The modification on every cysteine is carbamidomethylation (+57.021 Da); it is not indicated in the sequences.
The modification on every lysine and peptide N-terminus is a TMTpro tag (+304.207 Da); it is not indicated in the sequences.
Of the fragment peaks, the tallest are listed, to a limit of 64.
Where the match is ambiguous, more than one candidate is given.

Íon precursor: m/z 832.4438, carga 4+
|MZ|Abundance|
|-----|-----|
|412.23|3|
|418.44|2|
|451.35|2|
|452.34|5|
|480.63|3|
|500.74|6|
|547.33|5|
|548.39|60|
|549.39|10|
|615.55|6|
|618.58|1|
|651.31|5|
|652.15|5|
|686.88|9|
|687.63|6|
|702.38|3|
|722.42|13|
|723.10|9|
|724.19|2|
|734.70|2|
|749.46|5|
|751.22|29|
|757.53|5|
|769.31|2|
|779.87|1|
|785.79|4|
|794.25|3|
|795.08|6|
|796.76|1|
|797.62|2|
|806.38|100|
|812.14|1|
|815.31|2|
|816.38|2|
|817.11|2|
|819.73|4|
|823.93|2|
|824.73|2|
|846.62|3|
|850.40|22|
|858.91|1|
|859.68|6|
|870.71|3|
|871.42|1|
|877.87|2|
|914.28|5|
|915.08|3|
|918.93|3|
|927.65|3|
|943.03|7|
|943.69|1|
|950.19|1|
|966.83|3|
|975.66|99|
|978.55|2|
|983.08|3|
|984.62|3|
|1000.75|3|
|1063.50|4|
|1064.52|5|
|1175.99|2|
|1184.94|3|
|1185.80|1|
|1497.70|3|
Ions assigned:
548.39 → y2
757.53 → y12²⁺
806.38 → y13²⁺
870.71 → y14²⁺
914.28 → y15²⁺
749.46 → b4
846.62 → b5
686.88 → b12²⁺
722.42 → b13²⁺
751.22 → b14²⁺
850.40 → b16-H2O²⁺ or b16-NH3²⁺
549.39 → y2 iso1
Suggested sequence: LLSMPGAQGAAAAGSEPPPATTSPEGQPK
Chance of being right: 0.90
Other possibilities: none found
Modifications: only the fixed ones
Molecular formula: C132[13C]14H238N34[15N]4O47S
Monoisotopic mass: 3325.7473 Da
Share of listed intensity explained: 50%
Backbone bonds with an ion: 9 of 28
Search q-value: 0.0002
Neutral mass: 3325.746 Da
Order not shown by the fragments: L1-M4, G6-A12, P18-Q27, P28-K29

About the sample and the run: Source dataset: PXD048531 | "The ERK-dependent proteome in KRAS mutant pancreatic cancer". Source species: Homo sapiens. The sample: material: cultured cells; health: pancreatic ductal adenocarcinoma (KRAS mutant); extract: total peptides (global proteome); multiplexed conditions: SCH772984 1 uM vs vehicle (DMSO), 1 h and 24 h; fraction: 8. Protein cleavage by trypsin. Peptides were fragmented with CID and the spectra were recorded on Orbitrap Fusion Lumos. Fragment tolerance: 0.5 m/z.